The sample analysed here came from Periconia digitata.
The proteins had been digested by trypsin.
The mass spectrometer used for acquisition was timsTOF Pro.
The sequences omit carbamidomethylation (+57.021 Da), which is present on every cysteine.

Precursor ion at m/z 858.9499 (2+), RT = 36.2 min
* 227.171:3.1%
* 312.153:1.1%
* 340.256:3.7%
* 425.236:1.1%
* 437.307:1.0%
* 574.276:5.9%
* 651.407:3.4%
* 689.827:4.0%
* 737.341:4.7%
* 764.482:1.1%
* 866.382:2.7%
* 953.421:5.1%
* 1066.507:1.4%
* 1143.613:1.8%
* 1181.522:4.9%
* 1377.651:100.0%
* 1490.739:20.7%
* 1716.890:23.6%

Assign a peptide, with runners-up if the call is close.
  LLIPVDLSEYPSNEK (secure, 99%)

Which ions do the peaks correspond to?
227.171 b(2)+, 312.153 internal PVD, 340.256 b(3)+, 425.236 internal IPVD, 437.307 b(4)+, 574.276 y(5)+, 651.407 b(6)+, 737.341 y(6)+, 764.482 b(7)+, 866.382 y(7)+, 953.421 y(8)+, 1066.507 y(9)+, 1143.613 b(10)+, 1181.522 y(10)+, 1377.651 y(12)+, 1490.739 y(13)+, 1716.890 p+

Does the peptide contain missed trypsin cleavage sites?
Missed cleavages: none.

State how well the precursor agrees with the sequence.
-7.5 ppm, based on a calculated m/z of 858.9564.